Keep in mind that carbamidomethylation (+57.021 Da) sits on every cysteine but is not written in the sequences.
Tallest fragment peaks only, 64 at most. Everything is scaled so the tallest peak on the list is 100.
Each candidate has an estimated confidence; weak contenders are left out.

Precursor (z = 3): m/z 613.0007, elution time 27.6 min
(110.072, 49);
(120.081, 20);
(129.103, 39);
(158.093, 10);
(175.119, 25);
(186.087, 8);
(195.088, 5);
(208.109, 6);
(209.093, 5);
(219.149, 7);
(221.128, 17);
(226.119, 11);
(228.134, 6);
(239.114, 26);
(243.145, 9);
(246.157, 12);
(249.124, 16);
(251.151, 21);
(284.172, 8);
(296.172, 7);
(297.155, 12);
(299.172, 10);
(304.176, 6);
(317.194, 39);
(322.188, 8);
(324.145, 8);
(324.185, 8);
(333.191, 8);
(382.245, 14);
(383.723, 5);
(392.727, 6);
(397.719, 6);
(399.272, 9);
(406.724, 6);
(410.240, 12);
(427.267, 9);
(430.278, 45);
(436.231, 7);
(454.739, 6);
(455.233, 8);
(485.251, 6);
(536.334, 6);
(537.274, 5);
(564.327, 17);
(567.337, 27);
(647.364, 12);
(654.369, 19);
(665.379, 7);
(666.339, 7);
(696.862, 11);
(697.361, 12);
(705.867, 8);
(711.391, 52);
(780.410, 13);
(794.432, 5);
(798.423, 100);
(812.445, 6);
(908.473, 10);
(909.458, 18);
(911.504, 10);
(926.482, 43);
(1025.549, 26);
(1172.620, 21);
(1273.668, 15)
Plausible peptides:
- KNAIHTFVQSGSHLAAR | 99%
Modified residues: none; Formula: C80H129N27O23; Monoisotopic mass: 1835.9755 Da; Precursor mass error: +2.6 ppm; Intensity explained: 89%; Species: Homo sapiens; Measured neutral mass: 1835.980 Da
Ion assignments: 175.119 is y1 | 246.157 is y2 | 317.194 is y3 | 430.278 is y4 | 567.337 is y5 | 284.172 is y5++ | 654.369 is y6 | 711.391 is y7 | 798.423 is y8 | 926.482 is y9 | 1025.549 is y10 | 1172.620 is y11 | 1273.668 is y12 | 705.867 is y13++ | 243.145 is b2 | 427.267 is b4 | 564.327 is b5 | 665.379 is b6 | 333.191 is b6++ | 812.445 is b7 | 406.724 is b7++ | 911.504 is b8 | 158.093 is y1-NH3 | 780.410 is y8-H2O | 908.473 is y9-H2O | 909.458 is y9-NH3 | 454.739 is y9-H2O++ | 455.233 is y9-NH3++ | 696.862 is y13-H2O++ | 226.119 is b2-NH3 | 296.172 is b3-H2O | 297.155 is b3-NH3 | 410.240 is b4-NH3 | 647.364 is b6-H2O | 324.185 is b6-H2O++ | 794.432 is b7-H2O | 397.719 is b7-H2O++ | 399.272 is a4 | 536.334 is a5 | 186.087 is int(NA) | 221.128 is int(TF-CO) | 228.134 is int(VQ) | 239.114 is int(HT) | 249.124 is int(TF) | 251.151 is int(IH) | 299.172 is int(NAI) | 322.188 is int(AIH) | 436.231 is int(NAIH) | 485.251 is int(HTFV) | 110.072 is immonium H | 120.081 is immonium F | 697.361 is y13-H2O++ M+1

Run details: The sample is from Homo sapiens. Tandem mass spectra were obtained by HCD.